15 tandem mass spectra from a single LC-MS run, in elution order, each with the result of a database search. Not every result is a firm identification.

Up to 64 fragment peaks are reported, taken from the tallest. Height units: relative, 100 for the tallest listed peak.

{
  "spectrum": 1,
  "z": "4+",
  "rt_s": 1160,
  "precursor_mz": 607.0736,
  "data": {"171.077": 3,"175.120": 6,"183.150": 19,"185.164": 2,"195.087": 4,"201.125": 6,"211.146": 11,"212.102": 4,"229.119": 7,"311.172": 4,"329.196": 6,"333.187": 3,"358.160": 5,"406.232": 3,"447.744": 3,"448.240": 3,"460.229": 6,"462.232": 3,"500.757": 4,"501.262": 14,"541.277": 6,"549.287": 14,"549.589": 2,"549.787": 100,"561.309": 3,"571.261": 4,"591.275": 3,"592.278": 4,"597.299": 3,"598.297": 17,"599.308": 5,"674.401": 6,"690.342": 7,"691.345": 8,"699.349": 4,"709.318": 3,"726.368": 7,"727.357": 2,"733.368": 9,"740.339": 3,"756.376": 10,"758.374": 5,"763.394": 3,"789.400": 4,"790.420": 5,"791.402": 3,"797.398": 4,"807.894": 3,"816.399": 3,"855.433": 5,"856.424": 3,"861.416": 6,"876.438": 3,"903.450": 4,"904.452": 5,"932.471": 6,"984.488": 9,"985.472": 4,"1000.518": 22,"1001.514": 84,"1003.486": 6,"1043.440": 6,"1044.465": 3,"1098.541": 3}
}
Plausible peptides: unassigned

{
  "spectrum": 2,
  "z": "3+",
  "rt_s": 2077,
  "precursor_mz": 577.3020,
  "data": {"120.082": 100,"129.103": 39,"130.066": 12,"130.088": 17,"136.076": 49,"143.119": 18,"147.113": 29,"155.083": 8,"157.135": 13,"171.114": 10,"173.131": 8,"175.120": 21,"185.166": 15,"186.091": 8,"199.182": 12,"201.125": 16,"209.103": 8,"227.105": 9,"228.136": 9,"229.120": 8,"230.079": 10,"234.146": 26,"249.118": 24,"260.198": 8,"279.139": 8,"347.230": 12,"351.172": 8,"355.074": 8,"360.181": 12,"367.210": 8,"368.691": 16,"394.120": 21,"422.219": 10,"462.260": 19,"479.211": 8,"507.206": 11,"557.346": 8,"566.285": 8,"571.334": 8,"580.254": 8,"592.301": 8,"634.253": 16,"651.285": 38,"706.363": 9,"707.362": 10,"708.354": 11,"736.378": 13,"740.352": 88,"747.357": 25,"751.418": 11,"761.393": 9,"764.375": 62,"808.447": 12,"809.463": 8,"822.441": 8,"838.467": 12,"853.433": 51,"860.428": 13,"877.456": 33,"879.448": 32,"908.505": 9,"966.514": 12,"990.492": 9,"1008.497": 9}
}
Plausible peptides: {"DNGK[Formyl]HALIIYDDLSK": 0.75, "[Formyl]-DNGKHALIIYDDLSK": 0.10}
Peak identities (top candidate): 147.113 is y1 +K, 234.146 is y2 +S, 347.230 is y3 +L, 462.260 is y4 +D, 740.352 is y6 +YD, 853.433 is y7 +I, 966.514 is y8 +I, 230.079 is b2 +DN, 580.254 is b5 +GK[Formyl]H, 651.285 is b6 +A, 764.375 is b7 +L, 877.456 is b8 +I, 129.103 is y1-H2O, 130.088 is y1-NH3, 634.253 is b6-NH3, 860.428 is b8-NH3, 736.378 is a7, 173.131 is int. LS-CO, 201.125 is int. LS, 209.103 is int. HA, 229.120 is int. DL, 422.219 is int. GK[Formyl]HA, 136.076 is immonium Y

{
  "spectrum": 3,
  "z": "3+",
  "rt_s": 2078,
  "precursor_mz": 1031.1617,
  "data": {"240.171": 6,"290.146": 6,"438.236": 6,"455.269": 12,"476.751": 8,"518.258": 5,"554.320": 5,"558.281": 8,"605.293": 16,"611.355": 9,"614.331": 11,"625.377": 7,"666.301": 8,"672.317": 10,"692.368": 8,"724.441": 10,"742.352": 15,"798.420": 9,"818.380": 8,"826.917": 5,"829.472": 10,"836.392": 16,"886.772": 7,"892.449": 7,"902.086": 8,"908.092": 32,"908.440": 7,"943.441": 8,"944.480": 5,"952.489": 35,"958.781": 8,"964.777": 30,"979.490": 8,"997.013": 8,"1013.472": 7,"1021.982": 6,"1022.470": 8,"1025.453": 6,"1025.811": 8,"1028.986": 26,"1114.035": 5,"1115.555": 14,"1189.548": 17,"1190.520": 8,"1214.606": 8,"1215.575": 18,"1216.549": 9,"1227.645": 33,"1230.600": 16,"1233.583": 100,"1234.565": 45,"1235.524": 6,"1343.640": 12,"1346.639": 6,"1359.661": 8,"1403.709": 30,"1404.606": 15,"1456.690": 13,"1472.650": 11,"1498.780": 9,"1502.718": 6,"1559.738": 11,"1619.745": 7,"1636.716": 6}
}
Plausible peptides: not identified

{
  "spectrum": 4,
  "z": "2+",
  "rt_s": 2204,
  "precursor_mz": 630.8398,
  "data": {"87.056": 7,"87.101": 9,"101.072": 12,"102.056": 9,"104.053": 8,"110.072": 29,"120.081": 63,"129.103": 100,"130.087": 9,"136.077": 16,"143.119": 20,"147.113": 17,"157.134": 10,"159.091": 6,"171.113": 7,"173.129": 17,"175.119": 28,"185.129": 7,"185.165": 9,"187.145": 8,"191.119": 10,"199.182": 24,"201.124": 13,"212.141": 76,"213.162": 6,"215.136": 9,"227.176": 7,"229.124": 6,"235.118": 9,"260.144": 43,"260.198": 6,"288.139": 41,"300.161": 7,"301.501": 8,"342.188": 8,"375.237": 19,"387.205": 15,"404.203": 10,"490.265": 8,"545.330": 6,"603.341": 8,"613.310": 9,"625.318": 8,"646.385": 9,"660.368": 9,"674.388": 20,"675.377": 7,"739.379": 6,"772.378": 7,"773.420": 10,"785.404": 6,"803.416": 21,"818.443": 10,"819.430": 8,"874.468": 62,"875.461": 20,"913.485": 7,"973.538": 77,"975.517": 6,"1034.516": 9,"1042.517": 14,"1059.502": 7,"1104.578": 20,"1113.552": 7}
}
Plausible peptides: {"[Carbamidomethyl]-VMVAEALDISR": 0.80}
Peak identities: 175.119 is y1 +R, 375.237 is y3 +IS, 490.265 is y4 +D, 674.388 is y6 +AL, 874.468 is y8 +AE, 973.538 is y9 +V, 1104.578 is y10 +M, 288.139 is b2 +[Carbamidomethyl]-VM, 387.205 is b3 +V, 129.103 is a1, 260.144 is a2, 143.119 is int. VA-CO, 157.134 is int. AL-CO, 171.113 is int. VA, 173.129 is int. IS-CO, 185.129 is int. AL, 201.124 is int. IS, 102.056 is immonium E, 104.053 is immonium M

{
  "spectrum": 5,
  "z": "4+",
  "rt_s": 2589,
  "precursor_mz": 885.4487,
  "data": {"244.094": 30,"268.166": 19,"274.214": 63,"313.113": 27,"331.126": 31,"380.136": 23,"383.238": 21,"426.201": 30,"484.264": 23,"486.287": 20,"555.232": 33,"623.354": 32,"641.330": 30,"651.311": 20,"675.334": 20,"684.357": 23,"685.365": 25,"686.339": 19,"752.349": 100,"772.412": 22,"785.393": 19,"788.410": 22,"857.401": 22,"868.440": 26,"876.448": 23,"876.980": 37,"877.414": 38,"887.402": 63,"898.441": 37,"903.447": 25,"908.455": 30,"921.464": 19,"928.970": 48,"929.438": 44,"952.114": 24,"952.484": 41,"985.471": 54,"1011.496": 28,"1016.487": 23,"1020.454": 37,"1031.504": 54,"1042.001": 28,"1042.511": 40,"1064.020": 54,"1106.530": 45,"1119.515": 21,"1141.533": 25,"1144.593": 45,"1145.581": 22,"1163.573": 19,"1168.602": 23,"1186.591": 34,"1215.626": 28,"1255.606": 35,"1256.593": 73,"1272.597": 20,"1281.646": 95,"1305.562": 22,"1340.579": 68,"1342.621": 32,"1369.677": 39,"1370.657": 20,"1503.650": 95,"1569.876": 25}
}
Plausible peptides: no reliable match

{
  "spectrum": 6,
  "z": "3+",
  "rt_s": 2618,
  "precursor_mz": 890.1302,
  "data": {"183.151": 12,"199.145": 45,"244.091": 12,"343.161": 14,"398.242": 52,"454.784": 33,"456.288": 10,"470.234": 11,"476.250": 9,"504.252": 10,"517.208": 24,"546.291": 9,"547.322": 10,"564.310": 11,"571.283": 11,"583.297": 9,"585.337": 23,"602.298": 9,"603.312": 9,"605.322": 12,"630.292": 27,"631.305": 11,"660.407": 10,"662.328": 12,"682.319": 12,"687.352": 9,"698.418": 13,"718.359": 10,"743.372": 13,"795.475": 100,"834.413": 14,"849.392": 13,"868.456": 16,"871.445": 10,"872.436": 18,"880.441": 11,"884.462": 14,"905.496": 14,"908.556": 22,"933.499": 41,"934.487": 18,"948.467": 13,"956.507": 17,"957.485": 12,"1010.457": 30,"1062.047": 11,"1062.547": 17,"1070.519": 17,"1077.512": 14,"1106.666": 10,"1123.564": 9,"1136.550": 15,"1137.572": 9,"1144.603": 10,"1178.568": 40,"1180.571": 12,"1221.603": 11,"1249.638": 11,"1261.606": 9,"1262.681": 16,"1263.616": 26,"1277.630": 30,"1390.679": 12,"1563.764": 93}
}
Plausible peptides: {"YVRPGGGFVPNFQLFEK[Methyl]GDVNGEK": 0.25, "YVRPGGGFVPNFQLFE[Methyl]KGDVNGEK": 0.10, "YVRPGGGFVPNFQLFEKGD[Methyl]VNGEK": 0.05}
Peak identities (top candidate): 546.291 is y5, 1136.550 is y10, 1249.638 is y11 +L, 687.352 is b7, 834.413 is b8 +F, 933.499 is b9 +V, 1144.603 is b11 +PN, 1062.047 is b19++, 1261.606 is b23++, 905.496 is a9, 884.462 is p-NH3+++, 1062.547 is b19++ isotope

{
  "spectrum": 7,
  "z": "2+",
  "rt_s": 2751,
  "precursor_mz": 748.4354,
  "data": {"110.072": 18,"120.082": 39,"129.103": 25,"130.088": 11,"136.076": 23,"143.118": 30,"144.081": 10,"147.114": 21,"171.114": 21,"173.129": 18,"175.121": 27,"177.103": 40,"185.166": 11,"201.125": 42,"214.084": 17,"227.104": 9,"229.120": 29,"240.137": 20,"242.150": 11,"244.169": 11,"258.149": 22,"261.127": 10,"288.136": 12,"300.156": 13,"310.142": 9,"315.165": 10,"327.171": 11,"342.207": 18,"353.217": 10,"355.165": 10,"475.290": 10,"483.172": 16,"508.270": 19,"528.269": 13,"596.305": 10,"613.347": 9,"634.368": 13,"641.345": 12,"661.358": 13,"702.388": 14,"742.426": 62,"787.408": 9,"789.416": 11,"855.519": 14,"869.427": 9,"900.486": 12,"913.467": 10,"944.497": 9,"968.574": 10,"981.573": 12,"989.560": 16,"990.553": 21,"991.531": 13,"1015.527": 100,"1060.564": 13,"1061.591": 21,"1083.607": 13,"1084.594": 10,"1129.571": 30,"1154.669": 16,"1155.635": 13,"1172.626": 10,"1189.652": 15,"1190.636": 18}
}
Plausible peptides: {"DILADLIPK[Methyl]EQAR": 0.60, "DILADLIPKE[Methyl]QAR": 0.20}
Peak identities (top candidate): 175.121 is y1 +R, 742.426 is y6, 855.519 is y7 +I, 968.574 is y8 +L, 1083.607 is y9 +D, 1154.669 is y10 +A, 634.368 is y11++ +L, 229.120 is b2 +DI, 342.207 is b3 +L, 528.269 is b5 +AD, 641.345 is b6 +L, 201.125 is a2, 300.156 is int. LAD

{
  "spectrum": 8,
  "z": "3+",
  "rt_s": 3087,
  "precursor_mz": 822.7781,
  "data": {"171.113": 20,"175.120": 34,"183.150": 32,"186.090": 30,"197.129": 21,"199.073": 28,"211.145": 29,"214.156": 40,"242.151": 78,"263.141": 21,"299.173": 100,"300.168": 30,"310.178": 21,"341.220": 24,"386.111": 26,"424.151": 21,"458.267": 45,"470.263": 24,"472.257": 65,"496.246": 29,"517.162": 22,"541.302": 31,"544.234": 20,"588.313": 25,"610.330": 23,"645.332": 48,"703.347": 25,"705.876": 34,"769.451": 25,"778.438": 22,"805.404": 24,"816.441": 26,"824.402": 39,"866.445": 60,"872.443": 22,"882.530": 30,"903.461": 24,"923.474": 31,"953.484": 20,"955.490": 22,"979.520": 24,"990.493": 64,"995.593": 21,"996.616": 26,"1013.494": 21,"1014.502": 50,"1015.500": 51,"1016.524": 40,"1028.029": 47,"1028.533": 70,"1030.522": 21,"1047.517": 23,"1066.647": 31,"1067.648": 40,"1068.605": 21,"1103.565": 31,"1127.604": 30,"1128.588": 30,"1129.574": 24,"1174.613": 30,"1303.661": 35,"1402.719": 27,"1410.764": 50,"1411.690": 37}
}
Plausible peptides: {"QGLLPLTFADPADYNK[Methyl]IHPVDK": 0.30, "QGLLPLTFADPAD[Methyl]YNKIHPVDK": 0.05}
Peak identities (top candidate): 458.267 is y4, 1127.604 is y9, 1410.764 is y12 +PAD, 705.876 is y12++, 872.443 is y15++ +FAD, 979.520 is y17++ +LT, 1028.029 is y18++ +P, 186.090 is b2 +QG, 299.173 is b3 +L, 1028.533 is y18++ isotope

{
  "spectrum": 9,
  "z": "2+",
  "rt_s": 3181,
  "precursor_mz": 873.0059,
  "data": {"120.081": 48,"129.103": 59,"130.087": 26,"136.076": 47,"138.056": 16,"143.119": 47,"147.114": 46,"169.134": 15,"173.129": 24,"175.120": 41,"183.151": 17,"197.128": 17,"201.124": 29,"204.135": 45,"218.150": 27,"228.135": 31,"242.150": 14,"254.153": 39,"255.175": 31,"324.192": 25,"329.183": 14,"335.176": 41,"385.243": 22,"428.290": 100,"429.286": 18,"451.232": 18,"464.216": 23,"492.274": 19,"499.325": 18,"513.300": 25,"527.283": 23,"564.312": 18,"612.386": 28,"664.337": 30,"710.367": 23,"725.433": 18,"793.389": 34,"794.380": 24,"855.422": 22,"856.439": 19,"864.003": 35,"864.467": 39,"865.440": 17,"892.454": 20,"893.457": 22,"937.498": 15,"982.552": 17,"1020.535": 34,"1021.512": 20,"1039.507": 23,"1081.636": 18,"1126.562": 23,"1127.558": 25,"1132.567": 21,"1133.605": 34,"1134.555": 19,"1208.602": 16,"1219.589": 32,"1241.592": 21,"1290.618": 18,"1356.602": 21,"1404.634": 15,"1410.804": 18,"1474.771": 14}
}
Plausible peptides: {"EK[Methyl]IQVLGSLVSLEMGK": 0.65, "E[Methyl]KIQVLGSLVSLEMGK": 0.25}
Peak identities (top candidate): 147.114 is y1 +K, 204.135 is y2 +G, 335.176 is y3 +M, 464.216 is y4 +E, 664.337 is y6 +SL, 1020.535 is y10, 1133.605 is y11 +L, 385.243 is b3 +EK[Methyl]I, 513.300 is b4 +Q, 1410.804 is b13, 129.103 is y1-H2O, 130.087 is y1-NH3, 254.153 is b2-H2O, 864.003 is p-H2O++, 864.467 is p-NH3++

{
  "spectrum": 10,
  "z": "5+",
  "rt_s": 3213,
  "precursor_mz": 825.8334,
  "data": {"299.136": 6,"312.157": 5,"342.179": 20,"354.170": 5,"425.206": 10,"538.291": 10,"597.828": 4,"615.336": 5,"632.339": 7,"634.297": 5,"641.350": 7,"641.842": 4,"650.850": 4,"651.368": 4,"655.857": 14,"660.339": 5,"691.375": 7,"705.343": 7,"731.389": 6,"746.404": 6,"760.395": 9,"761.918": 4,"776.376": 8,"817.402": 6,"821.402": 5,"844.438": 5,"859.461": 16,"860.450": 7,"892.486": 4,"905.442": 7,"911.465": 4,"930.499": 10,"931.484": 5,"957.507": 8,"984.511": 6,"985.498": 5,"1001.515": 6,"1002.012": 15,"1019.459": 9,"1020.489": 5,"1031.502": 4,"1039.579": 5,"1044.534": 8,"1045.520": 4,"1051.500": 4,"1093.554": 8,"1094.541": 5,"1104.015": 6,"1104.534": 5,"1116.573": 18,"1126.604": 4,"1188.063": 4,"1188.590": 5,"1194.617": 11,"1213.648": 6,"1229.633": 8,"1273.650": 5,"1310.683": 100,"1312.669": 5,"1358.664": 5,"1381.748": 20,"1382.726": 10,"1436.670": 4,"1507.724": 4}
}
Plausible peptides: {"PVDLSK[Methyl]WSGPLSLQEVDEQPQHPLHVTYAGAAVDELGK": 0.35}
Peak identities: 731.389 is y7, 859.461 is y9 +GA, 930.499 is y10 +A, 1093.554 is y11 +Y, 1194.617 is y12 +T, 1002.012 is y19++, 1188.063 is y22++ +DEQ, 312.157 is b3 +PVD, 984.511 is b9, 597.828 is b11++ +PL, 641.350 is b12++ +S, 761.918 is b14++ +LQ, 632.339 is b12-H2O++

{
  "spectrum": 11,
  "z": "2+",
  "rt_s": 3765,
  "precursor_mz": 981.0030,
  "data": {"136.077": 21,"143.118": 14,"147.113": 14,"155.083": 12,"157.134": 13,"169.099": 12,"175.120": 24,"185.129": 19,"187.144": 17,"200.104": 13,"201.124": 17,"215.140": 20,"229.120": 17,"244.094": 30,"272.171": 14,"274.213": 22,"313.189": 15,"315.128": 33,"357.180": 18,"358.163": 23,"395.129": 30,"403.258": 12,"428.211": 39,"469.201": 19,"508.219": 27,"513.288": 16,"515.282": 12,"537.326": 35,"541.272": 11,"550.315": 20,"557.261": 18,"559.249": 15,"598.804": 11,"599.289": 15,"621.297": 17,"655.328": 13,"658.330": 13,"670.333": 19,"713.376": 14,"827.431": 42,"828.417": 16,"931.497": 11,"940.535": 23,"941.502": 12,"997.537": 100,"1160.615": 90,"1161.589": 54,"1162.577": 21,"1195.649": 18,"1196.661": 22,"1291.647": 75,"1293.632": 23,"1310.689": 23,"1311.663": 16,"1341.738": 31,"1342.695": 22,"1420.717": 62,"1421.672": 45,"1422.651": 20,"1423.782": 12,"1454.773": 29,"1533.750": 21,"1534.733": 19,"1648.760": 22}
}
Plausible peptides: {"IAQDLEMYGINYFEIK[Methyl]": 0.70, "IAQDLEMYGINYFE[Methyl]IK": 0.10}
Peak identities (top candidate): 274.213 is y2 +IK[Methyl], 403.258 is y3 +E, 550.315 is y4 +F, 713.376 is y5 +Y, 827.431 is y6 +N, 997.537 is y8 +GI, 1160.615 is y9 +Y, 1291.647 is y10 +M, 1533.750 is y12 +LE, 1648.760 is y13 +D, 185.129 is b2 +IA, 313.189 is b3 +Q, 428.211 is b4 +D, 670.333 is b6 +LE, 143.118 is y1-H2O, 157.134 is a2, 315.128 is int. AQD, 357.180 is int. QDL, 358.163 is int. DLE, 136.077 is immonium Y

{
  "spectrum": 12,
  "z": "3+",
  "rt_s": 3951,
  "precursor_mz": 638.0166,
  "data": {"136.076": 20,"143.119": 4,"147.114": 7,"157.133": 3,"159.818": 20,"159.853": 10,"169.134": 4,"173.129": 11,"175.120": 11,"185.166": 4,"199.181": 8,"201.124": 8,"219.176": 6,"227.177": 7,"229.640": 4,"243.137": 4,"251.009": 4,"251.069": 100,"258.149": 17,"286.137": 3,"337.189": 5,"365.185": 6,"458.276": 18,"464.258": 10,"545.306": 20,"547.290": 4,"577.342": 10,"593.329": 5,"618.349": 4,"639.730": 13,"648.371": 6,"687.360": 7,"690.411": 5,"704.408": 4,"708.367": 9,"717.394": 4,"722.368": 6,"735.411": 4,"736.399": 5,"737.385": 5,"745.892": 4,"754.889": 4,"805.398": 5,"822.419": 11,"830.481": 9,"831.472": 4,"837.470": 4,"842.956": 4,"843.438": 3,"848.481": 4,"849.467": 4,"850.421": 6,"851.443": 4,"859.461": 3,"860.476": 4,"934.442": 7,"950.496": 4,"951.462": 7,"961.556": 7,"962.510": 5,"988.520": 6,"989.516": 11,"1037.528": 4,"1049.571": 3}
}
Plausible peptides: {"LPN[Ammonia-loss]GLVIASLENYSPVSR": 0.70}
Peak identities: 175.120 is y1 +R, 458.276 is y4 +PVS, 229.640 is y4++, 545.306 is y5 +S, 708.367 is y6 +Y, 822.419 is y7 +N, 951.462 is y8 +E, 851.443 is y16++, 365.185 is b4, 577.342 is b6 +LV, 690.411 is b7 +I, 848.481 is b9 +AS, 961.556 is b10 +L, 805.398 is y7-NH3, 934.442 is y8-NH3, 830.481 is b9-H2O, 831.472 is b9-NH3, 337.189 is a4, 136.076 is immonium Y

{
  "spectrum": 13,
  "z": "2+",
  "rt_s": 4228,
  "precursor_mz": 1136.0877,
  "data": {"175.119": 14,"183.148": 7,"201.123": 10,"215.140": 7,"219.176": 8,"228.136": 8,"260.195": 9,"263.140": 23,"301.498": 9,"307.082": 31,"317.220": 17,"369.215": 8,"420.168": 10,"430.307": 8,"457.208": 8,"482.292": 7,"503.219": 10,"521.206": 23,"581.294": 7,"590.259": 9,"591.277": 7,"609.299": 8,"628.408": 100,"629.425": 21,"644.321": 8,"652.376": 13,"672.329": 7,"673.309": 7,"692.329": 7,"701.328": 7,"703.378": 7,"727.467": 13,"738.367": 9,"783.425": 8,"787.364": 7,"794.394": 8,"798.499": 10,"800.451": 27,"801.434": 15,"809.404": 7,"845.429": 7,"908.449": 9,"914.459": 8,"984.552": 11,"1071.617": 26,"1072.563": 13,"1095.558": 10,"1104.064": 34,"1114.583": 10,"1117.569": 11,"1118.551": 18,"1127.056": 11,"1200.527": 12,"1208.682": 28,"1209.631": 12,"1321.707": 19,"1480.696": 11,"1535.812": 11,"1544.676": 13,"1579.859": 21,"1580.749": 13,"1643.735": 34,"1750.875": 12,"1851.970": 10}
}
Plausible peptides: {"[Formyl]-MM[Oxidation]ITSQDVLHSWAVPTLGLK": 0.55, "[Formyl]-M[Oxidation]MITSQDVLHSWAVPTLGLK": 0.35}
Peak identities (top candidate): 260.195 is y2 +LK, 317.220 is y3 +G, 430.307 is y4 +L, 628.408 is y6 +PT, 727.467 is y7 +V, 798.499 is y8 +A, 1071.617 is y10 +SW, 1208.682 is y11 +H, 1851.970 is y17, 307.082 is b2 +[Formyl]-MM[Oxidation], 420.168 is b3 +I, 521.206 is b4 +T, 1200.527 is b10, 1544.676 is b13 +SWA, 1643.735 is b14 +V, 652.376 is y12-H2O++, 457.208 is b4-CH4SO, 1127.056 is p-H2O++, 215.140 is int. IT, 482.292 is int. PTLGL

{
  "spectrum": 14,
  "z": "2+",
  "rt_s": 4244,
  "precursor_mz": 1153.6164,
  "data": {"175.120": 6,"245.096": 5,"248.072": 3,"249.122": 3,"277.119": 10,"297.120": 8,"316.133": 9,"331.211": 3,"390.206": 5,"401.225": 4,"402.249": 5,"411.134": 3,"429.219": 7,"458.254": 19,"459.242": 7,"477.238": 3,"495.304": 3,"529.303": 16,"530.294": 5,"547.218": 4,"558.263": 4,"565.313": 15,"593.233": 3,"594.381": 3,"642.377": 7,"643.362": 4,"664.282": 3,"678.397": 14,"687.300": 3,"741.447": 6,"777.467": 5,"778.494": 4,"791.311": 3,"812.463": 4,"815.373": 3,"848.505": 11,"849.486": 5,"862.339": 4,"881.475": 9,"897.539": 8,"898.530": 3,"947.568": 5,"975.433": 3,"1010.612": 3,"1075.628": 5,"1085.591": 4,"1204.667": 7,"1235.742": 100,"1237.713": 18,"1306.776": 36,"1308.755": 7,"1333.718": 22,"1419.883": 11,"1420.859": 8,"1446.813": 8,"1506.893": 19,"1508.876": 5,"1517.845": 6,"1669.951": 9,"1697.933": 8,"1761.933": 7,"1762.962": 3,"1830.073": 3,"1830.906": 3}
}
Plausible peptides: {"FELSC[Carbamidomethyl]YSLAPQIK[Formyl]VIAPWR": 0.90}
Peak identities: 175.120 is y1 +R, 458.254 is y3 +PW, 642.377 is y5 +IA, 741.447 is y6 +V, 897.539 is y7 +K[Formyl], 1235.742 is y10 +PQI, 1306.776 is y11 +A, 1506.893 is y13 +SL, 1669.951 is y14 +Y, 277.119 is b2 +FE, 390.206 is b3 +L, 477.238 is b4 +S, 249.122 is a2, 248.072 is int. SC[Carbamidomethyl], 411.134 is int. SC[Carbamidomethyl]Y

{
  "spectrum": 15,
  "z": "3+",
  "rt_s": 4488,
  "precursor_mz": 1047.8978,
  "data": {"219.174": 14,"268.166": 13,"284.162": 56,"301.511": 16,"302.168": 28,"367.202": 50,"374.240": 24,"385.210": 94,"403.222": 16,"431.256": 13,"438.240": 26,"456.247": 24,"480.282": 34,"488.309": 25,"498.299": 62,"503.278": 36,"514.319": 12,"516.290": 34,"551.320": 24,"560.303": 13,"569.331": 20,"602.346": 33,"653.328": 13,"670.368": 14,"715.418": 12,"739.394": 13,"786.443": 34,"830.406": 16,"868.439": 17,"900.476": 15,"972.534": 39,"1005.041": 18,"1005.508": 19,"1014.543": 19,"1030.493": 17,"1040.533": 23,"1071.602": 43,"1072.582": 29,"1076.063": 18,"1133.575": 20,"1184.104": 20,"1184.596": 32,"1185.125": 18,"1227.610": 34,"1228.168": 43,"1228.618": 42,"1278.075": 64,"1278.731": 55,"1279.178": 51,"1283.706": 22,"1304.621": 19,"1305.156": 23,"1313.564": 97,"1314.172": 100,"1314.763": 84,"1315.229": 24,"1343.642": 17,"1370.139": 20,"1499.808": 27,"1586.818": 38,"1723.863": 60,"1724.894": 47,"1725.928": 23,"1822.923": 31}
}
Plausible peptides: {"TLSTIATSTDAASVVHSTDLVVE[Carbamidomethyl]AIVENLK": 0.40}
Peak identities: 374.240 is y3 +NLK, 503.278 is y4 +E, 602.346 is y5 +V, 715.418 is y6 +I, 972.534 is y8 +E[Carbamidomethyl]A, 1071.602 is y9 +V, 1499.808 is y13, 1005.041 is y18++, 1076.063 is y20++ +AA, 1184.104 is y22++ +TD, 1227.610 is y23++ +S, 302.168 is b3 +TLS, 403.222 is b4 +T, 516.290 is b5 +I, 1133.575 is b12, 1305.156 is y25-NH3++, 284.162 is b3-H2O, 385.210 is b4-H2O, 498.299 is b5-H2O, 569.331 is b6-H2O, 670.368 is b7-H2O, 1184.596 is y22++ isotope

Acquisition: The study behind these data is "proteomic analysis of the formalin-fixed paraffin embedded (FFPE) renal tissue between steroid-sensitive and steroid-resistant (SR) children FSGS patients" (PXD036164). The material is from Homo sapiens. Recorded for this sample: material: kidney biopsy, formalin-fixed paraffin-embedded; clinical group: focal segmental glomerulosclerosis (children). Digested with trypsin. Peptides were fragmented with HCD and the spectra were recorded on Q Exactive HF.